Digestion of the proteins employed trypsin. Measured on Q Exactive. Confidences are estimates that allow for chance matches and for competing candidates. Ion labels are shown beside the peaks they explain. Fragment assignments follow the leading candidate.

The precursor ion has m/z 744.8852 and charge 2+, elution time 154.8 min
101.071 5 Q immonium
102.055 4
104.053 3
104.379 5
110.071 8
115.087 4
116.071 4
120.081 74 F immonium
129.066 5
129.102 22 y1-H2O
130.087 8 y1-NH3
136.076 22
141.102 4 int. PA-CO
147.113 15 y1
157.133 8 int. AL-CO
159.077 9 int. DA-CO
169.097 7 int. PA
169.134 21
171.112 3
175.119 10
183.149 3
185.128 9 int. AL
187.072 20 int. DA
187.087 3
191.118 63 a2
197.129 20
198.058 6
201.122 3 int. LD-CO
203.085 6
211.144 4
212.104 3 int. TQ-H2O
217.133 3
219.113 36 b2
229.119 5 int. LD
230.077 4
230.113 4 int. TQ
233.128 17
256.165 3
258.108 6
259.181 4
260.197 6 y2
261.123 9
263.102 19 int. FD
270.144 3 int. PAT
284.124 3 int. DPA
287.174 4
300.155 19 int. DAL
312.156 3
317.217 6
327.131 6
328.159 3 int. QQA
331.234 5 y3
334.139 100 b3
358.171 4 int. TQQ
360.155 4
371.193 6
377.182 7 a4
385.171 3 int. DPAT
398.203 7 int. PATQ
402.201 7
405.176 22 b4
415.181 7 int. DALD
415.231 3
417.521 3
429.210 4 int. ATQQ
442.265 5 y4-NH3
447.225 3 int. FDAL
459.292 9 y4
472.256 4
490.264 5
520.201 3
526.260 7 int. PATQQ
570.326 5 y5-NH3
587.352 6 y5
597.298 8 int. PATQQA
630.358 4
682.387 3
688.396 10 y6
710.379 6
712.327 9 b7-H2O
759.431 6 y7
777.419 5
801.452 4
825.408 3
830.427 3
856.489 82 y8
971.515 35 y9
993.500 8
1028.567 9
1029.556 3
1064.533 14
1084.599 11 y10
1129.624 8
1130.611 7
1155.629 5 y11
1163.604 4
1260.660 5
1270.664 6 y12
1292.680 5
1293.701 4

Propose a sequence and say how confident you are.
AFDALDPATQQALK
Match confidence: near certain

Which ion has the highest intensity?
The signal at m/z 334.139 corresponds to b3, namely the first 3 residues (AFD), charge 1+.

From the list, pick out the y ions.
y1, y2, y3, y4, y5, y6, y7, y8, y9, y10, y11 and y12.